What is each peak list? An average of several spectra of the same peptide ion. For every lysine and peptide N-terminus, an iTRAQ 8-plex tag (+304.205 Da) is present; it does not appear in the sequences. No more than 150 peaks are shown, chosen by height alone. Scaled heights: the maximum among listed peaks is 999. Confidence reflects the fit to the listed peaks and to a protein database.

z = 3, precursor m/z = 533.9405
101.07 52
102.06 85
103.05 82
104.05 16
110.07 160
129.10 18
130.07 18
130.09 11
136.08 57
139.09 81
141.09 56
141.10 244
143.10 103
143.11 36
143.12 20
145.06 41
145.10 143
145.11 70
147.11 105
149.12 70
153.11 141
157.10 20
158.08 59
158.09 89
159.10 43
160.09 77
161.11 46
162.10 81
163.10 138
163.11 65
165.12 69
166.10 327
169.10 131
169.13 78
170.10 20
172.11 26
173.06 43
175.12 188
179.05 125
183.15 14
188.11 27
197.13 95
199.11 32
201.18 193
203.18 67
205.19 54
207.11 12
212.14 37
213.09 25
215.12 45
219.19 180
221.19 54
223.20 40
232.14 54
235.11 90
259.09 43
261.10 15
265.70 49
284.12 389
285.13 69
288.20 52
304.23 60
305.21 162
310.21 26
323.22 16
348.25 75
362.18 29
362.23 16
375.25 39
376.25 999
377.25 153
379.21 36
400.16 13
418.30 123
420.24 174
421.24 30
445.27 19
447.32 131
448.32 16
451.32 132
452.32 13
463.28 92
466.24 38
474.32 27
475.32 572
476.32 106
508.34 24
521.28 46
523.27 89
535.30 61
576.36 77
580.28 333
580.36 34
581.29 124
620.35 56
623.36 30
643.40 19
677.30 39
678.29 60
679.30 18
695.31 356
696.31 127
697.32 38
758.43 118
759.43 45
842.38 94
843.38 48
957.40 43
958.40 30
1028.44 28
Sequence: AVPADFN[Deamidated]GGSFGR (prob. 99%)
Mods: deamidation on N7 | Elemental formula: C64[13C]7H106N19[15N]O22 | Share of listed intensity explained: 48% | Backbone bonds with an ion: 12 of 12 | Taxon: Escherichia coli | Residues whose order the peaks leave open: none
Ion assignments: y1 at 175.12 | y2 at 232.14 | y3 at 379.21 | y4 at 466.24 | y5 at 523.27 | y6 at 580.28 | y7 at 695.31 | y8 at 842.38 | y9 at 957.40 | y10 at 1028.44 | b1 at 376.25 | b2 at 475.32 | b4 at 643.40 | b5 at 758.43 | y1-NH3 at 158.09 | y2-NH3 at 215.12 | y3-NH3 at 362.18 | y7-H2O at 677.30 | y7-NH3 at 678.29 | a1 at 348.25 | a2 at 447.32 | int(PAD) at 284.12 | tag ion at 305.21 | int(PAD) iso1 at 285.13 | b1 iso1 at 377.25 | a2 iso1 at 448.32 | b2 iso1 at 476.32 | y6 iso1 at 581.29 | y7-NH3 iso1 at 679.30 | y7 iso1 at 696.31 | y7 iso2 at 697.32 | b5 iso1 at 759.43 | y8 iso1 at 843.38 | y9 iso1 at 958.40

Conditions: The sample under study is from Escherichia coli. Precursors were fragmented using HCD.